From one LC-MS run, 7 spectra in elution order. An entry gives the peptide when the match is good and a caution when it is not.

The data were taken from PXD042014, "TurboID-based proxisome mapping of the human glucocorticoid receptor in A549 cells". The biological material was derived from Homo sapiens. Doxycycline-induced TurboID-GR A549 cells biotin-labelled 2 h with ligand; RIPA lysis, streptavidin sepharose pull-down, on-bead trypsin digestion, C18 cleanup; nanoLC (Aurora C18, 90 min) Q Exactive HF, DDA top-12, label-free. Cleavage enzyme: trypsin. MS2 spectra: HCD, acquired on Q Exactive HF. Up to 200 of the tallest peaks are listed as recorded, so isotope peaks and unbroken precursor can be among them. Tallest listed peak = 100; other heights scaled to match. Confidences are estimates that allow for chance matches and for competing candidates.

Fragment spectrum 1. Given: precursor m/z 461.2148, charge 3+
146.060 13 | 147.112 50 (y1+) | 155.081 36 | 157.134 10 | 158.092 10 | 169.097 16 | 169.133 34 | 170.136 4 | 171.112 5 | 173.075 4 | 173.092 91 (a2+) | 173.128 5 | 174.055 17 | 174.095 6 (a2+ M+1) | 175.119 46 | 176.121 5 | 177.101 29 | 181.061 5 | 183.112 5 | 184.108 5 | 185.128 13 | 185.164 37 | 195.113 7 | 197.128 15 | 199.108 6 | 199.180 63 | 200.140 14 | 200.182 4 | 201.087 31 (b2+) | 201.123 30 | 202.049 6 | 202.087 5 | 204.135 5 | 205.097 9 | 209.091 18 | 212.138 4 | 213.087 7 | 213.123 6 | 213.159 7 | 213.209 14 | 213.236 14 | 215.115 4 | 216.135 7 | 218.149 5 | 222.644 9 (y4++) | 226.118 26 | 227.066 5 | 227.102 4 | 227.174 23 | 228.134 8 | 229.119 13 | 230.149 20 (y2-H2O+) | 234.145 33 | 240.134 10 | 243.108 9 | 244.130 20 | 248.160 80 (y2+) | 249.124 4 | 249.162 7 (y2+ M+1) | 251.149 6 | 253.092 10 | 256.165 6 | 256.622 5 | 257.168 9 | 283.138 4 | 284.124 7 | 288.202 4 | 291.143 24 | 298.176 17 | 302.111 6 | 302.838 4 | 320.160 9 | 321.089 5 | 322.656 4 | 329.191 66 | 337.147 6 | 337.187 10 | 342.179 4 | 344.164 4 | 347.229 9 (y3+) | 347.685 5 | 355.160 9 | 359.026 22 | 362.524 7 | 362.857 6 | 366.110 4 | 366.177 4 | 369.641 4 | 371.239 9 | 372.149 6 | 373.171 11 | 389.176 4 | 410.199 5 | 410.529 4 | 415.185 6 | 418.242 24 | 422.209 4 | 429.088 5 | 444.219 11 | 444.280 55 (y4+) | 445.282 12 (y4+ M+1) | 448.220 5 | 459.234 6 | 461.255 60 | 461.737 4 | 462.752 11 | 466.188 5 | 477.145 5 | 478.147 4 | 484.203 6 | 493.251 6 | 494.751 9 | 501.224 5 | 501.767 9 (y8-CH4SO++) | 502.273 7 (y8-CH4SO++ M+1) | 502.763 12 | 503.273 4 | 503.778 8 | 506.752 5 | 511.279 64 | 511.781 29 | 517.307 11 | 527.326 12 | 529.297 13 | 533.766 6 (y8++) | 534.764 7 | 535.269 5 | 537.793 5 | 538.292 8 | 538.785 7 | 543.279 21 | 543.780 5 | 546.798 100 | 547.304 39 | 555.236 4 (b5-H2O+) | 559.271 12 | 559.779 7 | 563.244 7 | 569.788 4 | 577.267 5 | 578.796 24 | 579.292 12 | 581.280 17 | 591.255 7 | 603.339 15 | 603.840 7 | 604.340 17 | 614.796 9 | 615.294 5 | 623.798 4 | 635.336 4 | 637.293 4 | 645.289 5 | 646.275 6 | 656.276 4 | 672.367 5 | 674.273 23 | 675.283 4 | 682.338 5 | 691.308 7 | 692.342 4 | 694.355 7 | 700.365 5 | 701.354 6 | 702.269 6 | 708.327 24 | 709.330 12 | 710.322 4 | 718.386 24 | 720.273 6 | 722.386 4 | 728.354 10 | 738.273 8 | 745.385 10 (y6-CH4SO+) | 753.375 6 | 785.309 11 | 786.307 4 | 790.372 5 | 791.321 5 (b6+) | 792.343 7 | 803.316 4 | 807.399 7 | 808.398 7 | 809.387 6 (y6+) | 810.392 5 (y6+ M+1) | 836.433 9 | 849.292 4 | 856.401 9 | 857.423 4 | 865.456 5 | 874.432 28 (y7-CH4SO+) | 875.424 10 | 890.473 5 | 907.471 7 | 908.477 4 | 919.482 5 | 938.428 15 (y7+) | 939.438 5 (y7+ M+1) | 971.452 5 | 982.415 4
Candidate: AEDKEW(diox)M(ox)PVTK
Chance of being right: 90%

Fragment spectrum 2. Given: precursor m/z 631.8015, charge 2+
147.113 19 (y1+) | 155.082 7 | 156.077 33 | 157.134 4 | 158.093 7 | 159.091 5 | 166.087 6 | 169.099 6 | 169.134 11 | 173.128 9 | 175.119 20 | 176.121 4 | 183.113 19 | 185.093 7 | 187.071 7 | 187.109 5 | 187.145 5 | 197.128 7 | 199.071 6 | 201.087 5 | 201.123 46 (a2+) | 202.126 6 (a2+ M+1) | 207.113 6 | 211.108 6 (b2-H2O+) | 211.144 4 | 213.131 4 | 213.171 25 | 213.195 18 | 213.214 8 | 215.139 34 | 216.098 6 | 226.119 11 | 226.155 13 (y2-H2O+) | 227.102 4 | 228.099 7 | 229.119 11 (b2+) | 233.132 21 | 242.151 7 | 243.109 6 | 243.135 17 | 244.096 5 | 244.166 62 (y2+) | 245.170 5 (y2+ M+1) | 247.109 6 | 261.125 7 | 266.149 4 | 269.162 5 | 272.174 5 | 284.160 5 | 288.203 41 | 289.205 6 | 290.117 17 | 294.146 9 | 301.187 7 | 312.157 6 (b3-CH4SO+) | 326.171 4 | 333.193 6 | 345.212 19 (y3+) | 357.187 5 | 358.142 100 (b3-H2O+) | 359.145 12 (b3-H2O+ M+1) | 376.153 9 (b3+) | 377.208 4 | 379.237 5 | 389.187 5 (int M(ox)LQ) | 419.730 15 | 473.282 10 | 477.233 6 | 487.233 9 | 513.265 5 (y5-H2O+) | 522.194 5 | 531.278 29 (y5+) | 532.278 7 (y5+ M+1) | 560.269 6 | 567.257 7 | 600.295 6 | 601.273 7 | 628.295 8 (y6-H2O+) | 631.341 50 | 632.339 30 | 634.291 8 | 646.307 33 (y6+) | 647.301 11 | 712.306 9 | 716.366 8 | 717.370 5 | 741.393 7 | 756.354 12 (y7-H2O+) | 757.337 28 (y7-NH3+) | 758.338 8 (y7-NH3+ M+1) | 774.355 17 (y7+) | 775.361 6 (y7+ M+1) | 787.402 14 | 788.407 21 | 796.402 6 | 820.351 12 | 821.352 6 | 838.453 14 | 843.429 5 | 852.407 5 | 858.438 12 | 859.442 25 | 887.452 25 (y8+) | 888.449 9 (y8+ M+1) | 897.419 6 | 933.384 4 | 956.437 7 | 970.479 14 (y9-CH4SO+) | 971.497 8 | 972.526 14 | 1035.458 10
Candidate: EVM(ox)LQN(deam)GETPK
Chance of being right: 99%

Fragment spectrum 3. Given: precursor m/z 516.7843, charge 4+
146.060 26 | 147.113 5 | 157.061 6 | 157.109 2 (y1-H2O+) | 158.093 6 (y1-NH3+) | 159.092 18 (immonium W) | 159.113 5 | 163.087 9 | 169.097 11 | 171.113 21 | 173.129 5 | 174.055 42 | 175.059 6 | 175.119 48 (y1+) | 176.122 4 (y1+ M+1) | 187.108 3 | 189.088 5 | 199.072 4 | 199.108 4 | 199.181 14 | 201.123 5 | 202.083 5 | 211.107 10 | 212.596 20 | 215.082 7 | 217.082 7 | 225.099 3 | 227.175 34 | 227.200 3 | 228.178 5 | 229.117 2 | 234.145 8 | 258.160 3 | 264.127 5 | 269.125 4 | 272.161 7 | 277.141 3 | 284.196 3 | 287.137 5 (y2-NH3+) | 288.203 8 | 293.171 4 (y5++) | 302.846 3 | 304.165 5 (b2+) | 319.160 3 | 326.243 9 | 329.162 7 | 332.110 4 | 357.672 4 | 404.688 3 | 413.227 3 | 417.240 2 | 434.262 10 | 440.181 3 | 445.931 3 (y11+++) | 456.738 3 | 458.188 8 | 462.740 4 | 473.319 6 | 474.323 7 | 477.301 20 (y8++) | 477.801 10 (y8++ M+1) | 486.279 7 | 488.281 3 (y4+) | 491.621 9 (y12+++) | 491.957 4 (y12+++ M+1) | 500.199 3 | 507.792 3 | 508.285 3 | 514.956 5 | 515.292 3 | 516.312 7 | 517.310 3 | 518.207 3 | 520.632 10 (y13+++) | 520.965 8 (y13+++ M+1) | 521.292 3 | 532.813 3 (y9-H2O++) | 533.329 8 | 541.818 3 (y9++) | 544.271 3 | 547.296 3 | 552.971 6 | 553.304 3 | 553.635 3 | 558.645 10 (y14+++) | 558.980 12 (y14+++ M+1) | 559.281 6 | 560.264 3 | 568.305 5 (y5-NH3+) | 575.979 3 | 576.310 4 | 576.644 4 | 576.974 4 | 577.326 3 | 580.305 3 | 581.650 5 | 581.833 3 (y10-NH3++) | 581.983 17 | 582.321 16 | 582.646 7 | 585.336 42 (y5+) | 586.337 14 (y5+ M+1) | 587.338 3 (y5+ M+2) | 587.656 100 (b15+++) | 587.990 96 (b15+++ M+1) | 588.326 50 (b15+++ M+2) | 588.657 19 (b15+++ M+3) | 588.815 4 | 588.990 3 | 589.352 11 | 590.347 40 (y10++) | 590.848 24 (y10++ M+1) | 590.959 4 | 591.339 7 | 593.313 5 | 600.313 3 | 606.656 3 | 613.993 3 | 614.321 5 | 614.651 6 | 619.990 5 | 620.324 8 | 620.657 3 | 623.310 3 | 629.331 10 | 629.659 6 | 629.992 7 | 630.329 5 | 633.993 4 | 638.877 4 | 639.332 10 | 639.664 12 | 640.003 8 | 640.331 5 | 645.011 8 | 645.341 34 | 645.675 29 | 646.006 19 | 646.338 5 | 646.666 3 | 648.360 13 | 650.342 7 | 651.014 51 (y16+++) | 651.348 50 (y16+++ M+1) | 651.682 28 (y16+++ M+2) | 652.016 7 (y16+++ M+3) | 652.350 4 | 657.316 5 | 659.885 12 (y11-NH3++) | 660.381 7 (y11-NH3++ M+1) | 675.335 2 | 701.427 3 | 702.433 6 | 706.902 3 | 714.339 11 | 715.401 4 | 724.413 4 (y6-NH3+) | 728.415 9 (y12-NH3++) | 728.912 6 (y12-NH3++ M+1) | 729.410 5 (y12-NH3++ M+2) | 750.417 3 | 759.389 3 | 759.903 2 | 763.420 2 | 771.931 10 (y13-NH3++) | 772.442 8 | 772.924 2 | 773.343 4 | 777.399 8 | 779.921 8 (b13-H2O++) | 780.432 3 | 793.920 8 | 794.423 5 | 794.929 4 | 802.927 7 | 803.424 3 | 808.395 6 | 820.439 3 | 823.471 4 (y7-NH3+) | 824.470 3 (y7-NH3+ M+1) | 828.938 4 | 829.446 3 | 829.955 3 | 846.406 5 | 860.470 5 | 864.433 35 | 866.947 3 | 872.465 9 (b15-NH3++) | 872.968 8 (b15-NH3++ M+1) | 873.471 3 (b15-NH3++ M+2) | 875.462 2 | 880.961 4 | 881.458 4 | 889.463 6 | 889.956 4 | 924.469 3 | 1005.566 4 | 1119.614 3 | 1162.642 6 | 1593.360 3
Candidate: LW(kyn)SNSHRPELVRPALER
Chance of being right: 80%

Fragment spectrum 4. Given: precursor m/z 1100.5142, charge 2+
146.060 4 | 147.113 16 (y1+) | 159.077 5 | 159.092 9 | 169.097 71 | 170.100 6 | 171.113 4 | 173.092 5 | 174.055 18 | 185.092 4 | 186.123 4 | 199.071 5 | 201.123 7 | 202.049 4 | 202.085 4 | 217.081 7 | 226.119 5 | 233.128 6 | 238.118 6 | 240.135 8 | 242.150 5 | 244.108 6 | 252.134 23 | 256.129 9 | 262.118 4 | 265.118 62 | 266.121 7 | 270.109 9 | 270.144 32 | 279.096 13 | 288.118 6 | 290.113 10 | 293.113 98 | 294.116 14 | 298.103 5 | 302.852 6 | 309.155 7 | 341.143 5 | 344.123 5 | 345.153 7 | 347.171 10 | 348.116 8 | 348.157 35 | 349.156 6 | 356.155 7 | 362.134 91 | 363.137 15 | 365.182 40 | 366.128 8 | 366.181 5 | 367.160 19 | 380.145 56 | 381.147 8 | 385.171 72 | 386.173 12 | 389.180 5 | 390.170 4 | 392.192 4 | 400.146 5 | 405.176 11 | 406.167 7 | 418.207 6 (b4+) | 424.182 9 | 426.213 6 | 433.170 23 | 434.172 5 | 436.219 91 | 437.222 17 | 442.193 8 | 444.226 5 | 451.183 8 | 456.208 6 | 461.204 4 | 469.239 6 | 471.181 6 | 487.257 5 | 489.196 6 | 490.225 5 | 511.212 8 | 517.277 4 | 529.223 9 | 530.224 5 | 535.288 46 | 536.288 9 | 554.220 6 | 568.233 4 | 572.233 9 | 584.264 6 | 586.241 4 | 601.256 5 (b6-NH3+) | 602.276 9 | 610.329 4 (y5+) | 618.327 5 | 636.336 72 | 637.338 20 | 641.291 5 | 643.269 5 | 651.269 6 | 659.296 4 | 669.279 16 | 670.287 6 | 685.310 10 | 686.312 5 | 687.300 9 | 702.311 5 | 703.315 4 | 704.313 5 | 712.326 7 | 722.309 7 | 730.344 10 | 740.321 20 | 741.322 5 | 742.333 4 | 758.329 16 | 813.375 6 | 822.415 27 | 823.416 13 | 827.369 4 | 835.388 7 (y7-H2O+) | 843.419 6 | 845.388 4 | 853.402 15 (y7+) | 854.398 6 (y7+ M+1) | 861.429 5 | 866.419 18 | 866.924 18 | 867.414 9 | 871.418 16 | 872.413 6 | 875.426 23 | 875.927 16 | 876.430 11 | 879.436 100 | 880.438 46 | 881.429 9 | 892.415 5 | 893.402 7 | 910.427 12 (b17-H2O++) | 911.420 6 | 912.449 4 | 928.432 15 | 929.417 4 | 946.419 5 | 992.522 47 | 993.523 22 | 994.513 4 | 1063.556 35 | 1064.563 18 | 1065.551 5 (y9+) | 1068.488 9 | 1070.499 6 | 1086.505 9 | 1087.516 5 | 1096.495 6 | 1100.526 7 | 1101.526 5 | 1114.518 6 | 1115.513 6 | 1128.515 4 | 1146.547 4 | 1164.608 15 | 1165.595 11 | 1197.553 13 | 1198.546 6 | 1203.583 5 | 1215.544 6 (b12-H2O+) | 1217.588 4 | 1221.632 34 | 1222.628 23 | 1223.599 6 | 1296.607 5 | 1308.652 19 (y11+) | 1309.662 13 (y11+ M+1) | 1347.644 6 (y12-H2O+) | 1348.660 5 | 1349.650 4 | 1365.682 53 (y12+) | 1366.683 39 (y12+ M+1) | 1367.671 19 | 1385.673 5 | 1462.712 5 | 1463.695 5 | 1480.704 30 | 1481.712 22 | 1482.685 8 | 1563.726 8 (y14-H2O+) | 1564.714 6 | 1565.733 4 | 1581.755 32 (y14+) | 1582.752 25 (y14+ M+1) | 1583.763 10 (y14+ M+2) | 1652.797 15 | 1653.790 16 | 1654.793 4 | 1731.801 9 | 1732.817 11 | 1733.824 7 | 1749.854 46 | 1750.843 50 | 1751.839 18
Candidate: RSSSAEESGQDVLENTFSQK at M+1
Chance of being right: 45%

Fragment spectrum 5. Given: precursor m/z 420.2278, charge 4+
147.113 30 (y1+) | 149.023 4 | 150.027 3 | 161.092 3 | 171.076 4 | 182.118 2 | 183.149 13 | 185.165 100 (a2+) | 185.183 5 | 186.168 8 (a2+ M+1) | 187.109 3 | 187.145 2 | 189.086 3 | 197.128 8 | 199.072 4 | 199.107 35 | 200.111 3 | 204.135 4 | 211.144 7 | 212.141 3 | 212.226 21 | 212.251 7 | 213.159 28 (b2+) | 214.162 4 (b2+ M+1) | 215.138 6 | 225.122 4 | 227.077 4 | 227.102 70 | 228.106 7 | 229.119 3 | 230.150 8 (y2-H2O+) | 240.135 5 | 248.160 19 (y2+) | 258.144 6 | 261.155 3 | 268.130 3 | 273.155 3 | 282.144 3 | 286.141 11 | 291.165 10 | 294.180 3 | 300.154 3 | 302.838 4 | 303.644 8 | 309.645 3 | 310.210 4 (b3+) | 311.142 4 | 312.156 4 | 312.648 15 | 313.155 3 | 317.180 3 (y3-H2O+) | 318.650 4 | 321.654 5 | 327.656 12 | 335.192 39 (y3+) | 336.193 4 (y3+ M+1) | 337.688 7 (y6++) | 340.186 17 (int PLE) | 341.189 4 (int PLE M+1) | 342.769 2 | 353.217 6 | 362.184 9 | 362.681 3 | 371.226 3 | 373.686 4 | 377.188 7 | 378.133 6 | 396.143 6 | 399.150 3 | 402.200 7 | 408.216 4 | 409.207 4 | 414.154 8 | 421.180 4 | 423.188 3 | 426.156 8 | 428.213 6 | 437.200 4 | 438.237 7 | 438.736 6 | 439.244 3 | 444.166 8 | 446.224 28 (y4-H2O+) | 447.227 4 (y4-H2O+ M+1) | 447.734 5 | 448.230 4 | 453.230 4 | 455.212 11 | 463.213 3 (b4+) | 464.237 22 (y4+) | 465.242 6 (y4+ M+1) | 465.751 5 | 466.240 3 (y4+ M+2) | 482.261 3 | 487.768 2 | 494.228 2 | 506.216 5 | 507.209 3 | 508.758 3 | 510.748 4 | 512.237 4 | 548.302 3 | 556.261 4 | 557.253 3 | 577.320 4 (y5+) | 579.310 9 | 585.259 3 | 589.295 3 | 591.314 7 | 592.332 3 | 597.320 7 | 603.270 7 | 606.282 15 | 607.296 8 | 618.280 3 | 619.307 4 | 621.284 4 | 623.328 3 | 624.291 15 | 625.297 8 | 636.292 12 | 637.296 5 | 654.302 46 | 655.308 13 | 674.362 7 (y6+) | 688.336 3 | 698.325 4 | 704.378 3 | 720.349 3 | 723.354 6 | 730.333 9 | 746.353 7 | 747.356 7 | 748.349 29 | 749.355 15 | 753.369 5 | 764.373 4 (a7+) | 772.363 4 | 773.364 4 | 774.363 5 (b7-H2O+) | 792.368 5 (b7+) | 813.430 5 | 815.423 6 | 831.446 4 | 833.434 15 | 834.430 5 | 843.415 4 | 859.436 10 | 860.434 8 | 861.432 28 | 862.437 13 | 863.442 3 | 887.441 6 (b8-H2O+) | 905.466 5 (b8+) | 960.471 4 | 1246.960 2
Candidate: LVPELDTIVPLESTK plus an aluminium ion in place of three protons (+23.958 Da), site not determined
Chance of being right: 90%

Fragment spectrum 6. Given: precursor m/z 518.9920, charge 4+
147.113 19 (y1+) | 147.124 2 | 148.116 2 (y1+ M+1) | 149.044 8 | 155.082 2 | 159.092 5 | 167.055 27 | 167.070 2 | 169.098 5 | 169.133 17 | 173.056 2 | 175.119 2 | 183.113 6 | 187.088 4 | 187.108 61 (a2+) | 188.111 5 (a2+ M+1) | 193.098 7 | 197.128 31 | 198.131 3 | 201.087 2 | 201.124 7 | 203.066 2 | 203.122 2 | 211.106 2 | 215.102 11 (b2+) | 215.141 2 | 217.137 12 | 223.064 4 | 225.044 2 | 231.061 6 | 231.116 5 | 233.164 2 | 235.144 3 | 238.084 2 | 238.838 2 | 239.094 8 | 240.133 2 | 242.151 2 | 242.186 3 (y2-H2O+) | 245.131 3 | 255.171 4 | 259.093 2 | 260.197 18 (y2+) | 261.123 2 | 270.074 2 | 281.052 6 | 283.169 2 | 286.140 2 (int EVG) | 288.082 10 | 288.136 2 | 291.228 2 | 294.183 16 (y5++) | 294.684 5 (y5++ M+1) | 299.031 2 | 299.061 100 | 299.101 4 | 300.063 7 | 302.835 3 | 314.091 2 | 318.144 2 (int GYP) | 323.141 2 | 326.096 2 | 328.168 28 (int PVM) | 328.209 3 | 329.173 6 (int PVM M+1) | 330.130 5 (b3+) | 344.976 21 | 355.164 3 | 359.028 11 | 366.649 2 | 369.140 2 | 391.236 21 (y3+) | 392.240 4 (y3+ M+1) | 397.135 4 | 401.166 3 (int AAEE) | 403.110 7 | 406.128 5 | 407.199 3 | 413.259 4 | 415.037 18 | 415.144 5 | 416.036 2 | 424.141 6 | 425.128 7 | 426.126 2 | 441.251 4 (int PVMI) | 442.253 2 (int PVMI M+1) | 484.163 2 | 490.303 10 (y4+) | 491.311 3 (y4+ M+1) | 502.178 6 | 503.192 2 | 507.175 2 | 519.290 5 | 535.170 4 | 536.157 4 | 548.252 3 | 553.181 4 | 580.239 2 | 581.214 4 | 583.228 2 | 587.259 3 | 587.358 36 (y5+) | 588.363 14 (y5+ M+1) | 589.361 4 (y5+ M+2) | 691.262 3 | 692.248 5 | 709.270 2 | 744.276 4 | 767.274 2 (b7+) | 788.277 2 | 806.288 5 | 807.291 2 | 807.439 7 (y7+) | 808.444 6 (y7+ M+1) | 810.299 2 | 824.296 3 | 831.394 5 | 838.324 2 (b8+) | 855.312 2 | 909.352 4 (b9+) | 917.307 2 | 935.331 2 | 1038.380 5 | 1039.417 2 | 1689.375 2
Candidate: DVDDGLQAAEEVGYPVMIK plus an aluminium ion in place of three protons (+23.958 Da), site not determined
Chance of being right: 90%

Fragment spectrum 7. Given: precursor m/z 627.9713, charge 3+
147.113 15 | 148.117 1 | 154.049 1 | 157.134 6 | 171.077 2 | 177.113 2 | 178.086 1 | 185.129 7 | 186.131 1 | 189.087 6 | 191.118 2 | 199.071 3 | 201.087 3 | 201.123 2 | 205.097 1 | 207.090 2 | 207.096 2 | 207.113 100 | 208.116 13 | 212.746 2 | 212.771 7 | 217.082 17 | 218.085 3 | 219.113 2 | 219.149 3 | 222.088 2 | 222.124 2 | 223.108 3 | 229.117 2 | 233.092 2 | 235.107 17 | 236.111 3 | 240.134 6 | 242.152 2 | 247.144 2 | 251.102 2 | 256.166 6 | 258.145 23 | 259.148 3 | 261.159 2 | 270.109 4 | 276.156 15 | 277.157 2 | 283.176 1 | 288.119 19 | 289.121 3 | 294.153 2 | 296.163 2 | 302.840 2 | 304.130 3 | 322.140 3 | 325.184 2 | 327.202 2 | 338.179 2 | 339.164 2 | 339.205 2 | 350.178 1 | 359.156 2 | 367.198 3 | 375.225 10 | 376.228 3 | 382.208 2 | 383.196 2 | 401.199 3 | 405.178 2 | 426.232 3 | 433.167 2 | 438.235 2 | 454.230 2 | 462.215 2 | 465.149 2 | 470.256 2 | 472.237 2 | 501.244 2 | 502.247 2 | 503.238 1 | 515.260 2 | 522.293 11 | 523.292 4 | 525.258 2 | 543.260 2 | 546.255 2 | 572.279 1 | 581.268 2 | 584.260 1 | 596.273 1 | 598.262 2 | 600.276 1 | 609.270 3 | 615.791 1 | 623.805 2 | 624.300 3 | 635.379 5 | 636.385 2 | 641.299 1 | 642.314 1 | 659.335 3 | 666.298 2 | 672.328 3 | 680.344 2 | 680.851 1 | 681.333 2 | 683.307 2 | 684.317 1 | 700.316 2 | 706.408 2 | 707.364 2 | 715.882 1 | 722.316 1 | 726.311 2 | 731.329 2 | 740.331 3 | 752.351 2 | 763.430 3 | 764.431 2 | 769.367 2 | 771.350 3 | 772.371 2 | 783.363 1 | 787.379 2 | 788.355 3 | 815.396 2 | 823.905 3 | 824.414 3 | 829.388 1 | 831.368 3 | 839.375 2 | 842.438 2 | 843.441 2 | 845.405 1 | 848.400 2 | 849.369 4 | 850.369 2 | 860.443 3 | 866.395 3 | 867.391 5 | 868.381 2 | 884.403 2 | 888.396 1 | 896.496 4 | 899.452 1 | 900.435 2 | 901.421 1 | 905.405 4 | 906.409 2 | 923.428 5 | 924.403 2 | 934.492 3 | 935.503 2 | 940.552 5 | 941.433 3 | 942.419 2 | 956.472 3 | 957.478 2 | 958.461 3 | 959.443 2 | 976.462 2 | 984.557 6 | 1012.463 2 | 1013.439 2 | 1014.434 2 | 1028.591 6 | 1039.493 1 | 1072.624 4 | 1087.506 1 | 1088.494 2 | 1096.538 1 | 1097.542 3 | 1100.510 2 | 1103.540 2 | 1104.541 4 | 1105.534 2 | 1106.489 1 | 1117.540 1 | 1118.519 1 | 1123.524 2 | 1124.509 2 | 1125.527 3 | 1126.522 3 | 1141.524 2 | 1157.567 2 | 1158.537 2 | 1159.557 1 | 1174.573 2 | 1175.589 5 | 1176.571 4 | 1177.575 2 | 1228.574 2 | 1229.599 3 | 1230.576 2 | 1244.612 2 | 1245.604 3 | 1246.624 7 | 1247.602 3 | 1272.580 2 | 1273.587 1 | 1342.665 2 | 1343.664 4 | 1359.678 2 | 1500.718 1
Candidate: unknown